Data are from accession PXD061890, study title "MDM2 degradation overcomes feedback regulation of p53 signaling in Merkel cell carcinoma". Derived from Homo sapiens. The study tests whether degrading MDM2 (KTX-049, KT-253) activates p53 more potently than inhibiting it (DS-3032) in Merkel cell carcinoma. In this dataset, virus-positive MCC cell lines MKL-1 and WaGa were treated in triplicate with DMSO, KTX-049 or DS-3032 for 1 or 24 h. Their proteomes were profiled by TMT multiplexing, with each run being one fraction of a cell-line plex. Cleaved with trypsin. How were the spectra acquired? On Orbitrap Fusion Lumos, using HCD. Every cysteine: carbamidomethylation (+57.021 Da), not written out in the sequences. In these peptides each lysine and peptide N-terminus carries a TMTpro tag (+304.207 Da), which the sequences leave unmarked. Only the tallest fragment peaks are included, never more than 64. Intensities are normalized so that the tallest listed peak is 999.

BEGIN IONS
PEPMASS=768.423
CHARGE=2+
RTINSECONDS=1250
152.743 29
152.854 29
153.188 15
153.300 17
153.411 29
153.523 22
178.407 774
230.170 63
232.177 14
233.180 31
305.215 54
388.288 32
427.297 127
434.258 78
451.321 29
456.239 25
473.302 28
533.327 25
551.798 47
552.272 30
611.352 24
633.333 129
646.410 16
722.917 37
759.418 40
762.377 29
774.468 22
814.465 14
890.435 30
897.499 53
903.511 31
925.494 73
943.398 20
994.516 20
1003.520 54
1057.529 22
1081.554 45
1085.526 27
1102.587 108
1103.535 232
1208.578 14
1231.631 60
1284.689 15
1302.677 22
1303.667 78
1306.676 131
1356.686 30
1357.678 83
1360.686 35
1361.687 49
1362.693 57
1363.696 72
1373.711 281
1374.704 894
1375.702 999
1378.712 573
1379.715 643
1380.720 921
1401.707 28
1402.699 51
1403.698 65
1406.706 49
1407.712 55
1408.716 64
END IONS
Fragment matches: {"y_1 +K": 451.321, "y_2 +C": 611.352, "y_3 +E(+21.98)": 762.377, "y_4 +Q": 890.435, "y_5 +L": 1003.520, "y_6 +V": 1102.587, "y_6^2": 551.798, "b_1 +E": 434.258, "b_2 +V": 533.327, "b_3 +L": 646.410, "b_4 +Q": 774.468, "b_5 +E(+21.98)": 925.494, "b_6 +C": 1085.526, "a_5": 897.499, "a_6": 1057.529, "parent-H2O^2": 759.418, "cleaved tag": 305.215}
Sequence: EVLQECK with a sodium ion in place of a proton (+21.982 Da); the site is not settled
Match confidence: tentative, 40%